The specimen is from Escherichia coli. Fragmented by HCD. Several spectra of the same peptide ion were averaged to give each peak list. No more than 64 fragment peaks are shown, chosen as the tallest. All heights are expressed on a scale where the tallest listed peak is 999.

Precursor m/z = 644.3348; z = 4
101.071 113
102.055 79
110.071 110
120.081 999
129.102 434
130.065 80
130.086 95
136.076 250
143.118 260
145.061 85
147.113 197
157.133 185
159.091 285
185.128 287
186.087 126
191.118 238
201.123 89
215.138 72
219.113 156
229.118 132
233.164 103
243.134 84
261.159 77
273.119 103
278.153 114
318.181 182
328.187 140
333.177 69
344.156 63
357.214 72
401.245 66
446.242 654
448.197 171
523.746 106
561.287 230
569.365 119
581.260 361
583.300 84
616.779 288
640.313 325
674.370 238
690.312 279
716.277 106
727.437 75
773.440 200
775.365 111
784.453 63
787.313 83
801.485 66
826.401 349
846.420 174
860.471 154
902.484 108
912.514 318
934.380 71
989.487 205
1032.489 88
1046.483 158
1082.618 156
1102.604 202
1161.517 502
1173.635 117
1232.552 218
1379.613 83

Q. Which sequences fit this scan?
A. IKDLVASGQLGIFAN[Deamidated]GYWGHPAMK
Match confidence: confident, 99%

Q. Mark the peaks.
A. [(120.081, "Imm-F"), (446.242, "y4"), (1161.517, "y10"), (129.102, "y1-H2O"), (581.260, "y10++"), (826.401, "y7"), (912.514, "b9"), (616.779, "y11++"), (159.091, "Imm-W"), (690.312, "y12++"), (136.076, "Imm-Y"), (191.118, "FA-CO internal"), (1232.552, "y11"), (147.113, "y1"), (318.181, "GIF internal"), (1046.483, "y9"), (219.113, "FA internal"), (1082.618, "b11"), (328.187, "DLV internal"), (229.118, "DL internal"), (186.087, "GQ internal"), (569.365, "b5"), (278.153, "y2"), (101.071, "Imm-Q"), (775.365, "y14++"), (110.071, "Imm-H"), (523.746, "y9++"), (233.164, "IF-CO internal"), (273.119, "SGQ internal"), (130.086, "y1-NH3"), (201.123, "DL-CO internal"), (145.061, "SG internal"), (583.300, "y5"), (1379.613, "y12"), (261.159, "IF internal"), (727.437, "b7"), (357.214, "b3"), (344.156, "ASGQ internal"), (784.453, "b8")]

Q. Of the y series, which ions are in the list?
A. y1, y2, y4, y5, y7, y9, y10, y11, y12 and y14.

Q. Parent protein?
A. Hydrogenase-2 large chain (hybC, P0ACE0), residues 155 to 178.

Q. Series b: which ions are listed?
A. b3, b5, b7, b8, b9 and b11.

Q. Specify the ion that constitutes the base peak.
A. The peak at m/z 120.081 belongs to Imm-F, i.e. the immonium ion of phenylalanine.